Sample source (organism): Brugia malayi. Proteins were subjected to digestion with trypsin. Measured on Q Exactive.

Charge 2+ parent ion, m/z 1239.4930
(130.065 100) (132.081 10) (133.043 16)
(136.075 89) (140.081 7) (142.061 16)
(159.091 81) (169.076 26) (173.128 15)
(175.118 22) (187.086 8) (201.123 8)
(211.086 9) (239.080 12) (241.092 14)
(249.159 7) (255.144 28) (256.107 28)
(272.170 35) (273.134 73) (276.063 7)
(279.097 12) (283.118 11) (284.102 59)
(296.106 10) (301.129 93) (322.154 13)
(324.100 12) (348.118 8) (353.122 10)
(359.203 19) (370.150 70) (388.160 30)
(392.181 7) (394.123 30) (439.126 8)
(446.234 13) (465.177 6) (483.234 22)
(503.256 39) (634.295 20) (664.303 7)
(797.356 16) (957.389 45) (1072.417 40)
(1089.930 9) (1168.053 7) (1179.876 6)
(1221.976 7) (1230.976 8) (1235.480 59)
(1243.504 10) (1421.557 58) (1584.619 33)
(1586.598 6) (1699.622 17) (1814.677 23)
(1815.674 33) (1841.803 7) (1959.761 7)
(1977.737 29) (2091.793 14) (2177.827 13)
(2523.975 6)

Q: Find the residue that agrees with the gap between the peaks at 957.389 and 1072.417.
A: Gap: 115.028 | Match: aspartate (D) | Residue mass: 115.027

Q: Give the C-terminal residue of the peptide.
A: Arginine, written R.

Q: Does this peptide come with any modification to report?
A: Yes. The peptide carries the following: carbamidomethylation on C12.

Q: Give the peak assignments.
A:
ion	m/z
C(cam) immonium	133.043
Y immonium	136.075
W immonium	159.091
int(SL-CO)	173.128
y1	175.118
int(SL)	201.123
y2-NH3	255.144
y2	272.170
a2	273.134
int(DC[+57.0215])	276.063
int(YD)	279.097
b2-H2O	283.118
b2-NH3	284.102
int(C[+57.0215]Y-CO)	296.106
b2	301.129
int(C[+57.0215]Y)	324.100
y3	359.203
b3-H2O	370.150
b3	388.160
int(LYD)	392.181
int(YDD)	394.123
int(YDC[+57.0215])	439.126
y4	446.234
int(DYW)	465.177
b4-H2O	483.234
y5	503.256
y6	634.295
b5	664.303
y7	797.356
y8	957.389
y9	1072.417
precursor-NH3(2+)	1230.976
y10	1235.480
b9	1243.504
y11	1421.557
y12	1584.619
y14	1814.677
y14+i	1815.674
y15	1977.737

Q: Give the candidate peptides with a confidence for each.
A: NWSLYDDYWYDC[+57.0215]YMGSSPR - confident

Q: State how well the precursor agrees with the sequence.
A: Taking 1239.4937 as the calculated m/z, the error equals -0.6 ppm.

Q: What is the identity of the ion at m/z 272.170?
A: The annotation at m/z 272.170 is y2, which stands for the last 2 residues (PR), charge 1+.

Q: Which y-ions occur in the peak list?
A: y1, y2, y3, y4, y5, y6, y7, y8, y9, y10, y11, y12, y14 and y15.